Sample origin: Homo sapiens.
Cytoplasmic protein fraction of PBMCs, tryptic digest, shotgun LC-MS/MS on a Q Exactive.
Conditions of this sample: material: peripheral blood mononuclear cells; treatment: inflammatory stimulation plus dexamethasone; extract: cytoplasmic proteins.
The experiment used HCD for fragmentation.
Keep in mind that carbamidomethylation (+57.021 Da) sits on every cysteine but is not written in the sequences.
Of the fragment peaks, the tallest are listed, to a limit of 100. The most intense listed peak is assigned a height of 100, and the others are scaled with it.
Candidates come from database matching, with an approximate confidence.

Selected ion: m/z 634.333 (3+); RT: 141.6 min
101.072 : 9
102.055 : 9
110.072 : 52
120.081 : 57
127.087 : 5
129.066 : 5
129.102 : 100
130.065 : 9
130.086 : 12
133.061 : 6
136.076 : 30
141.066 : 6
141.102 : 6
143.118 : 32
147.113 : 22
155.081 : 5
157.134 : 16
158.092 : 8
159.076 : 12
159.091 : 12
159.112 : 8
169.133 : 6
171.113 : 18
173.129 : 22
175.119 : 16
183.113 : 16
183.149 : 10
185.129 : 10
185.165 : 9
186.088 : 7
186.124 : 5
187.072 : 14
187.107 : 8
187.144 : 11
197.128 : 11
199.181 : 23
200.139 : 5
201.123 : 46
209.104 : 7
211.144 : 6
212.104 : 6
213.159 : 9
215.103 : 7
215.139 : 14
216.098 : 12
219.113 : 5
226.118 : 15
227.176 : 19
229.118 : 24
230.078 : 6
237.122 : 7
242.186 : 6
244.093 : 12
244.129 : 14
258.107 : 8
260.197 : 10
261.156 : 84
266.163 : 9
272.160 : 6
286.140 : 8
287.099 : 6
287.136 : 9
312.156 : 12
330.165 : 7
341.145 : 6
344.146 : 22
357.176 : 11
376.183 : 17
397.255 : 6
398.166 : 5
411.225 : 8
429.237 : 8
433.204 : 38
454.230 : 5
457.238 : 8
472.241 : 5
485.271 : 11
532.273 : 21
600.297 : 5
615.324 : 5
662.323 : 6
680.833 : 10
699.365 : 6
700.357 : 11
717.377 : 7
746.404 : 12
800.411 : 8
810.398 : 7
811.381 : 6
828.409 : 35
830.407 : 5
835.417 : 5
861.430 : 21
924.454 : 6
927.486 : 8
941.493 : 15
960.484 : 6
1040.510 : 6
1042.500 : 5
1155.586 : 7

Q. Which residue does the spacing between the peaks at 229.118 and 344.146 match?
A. The step is 115.028; aspartate (D) has residue mass 115.027 and matches it.

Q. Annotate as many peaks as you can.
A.
  101.07 imm(Q)
  129.10 y1-H2O
  130.09 y1-NH3
  147.11 y1
  201.12 a2
  229.12 b2
  244.13 y2-NH3
  261.16 y2
  287.10 int GN[+0.9840]N
  312.16 int DLT-H2O
  330.17 int DLT
  344.15 b3
  357.18 int DQI
  376.18 y3
  429.24 int VDLT
  433.20 y4
  472.24 y9-NH3++
  485.27 int LKDQ
  532.27 y5
  700.36 b6
  746.40 y7
  800.41 a7
  810.40 b7-H2O
  811.38 b7-NH3
  828.41 b7
  861.43 y8
  941.49 b8
  1155.59 b10

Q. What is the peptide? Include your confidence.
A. IDDLKDQIVDLTVGN[+0.9840]NK
Estimated probability: 98%

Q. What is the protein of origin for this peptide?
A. Keratin, type I cytoskeletal 9 (KRT9, P35527), residues 208 to 224.

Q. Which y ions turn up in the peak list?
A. y1, y2, y3, y4, y5, y7 and y8.